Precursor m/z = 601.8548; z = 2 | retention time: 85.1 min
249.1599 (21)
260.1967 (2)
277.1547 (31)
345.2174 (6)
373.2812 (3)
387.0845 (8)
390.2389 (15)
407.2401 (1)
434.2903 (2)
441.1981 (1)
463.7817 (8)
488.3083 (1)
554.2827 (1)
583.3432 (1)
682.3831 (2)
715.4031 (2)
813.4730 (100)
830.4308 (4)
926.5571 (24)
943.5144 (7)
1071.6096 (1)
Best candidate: YLIPDIDLKL (99%)
Modifications: none
Elemental formula: C58H95N11O16
Calculated mass: 1201.6958 Da
Mass error: -0.6 ppm
Share of listed intensity explained: 92%
Bond coverage: 6 of 9
Protein match: SWI/SNF complex subunit SMARCC1 (SMARCC1, Q92922)
Location: 171-180
Species: Homo sapiens
Neutral mass: 1201.695 Da
Residues the ladder does not order: Y1-L2, P4-I6
Peak assignments: 260.20 is y2, 373.28 is y3, 488.31 is y4, 813.47 is y7, 407.24 is y7^2, 926.56 is y8, 463.78 is y8^2, 277.15 is b2, 390.24 is b3, 715.40 is b6, 830.43 is b7, 943.51 is b8, 1071.61 is b9, 249.16 is a2, 441.20 is int. PDID, 554.28 is int. PDIDL

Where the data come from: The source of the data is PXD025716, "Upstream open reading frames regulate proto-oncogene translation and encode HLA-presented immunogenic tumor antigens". Organism of origin: Homo sapiens. Sample conditions: material: CD34-enriched hematopoietic progenitor cells from mobilized blood; clinical group: benign (no hematological malignancy); extract: HLA class I peptides (W6/32 immunoaffinity); method: nano-LC-MS/MS, Orbitrap Fusion Lumos, CID, positive. Keep in mind that nobody digested this sample with a protease before measuring it. Ions fragmented via CID.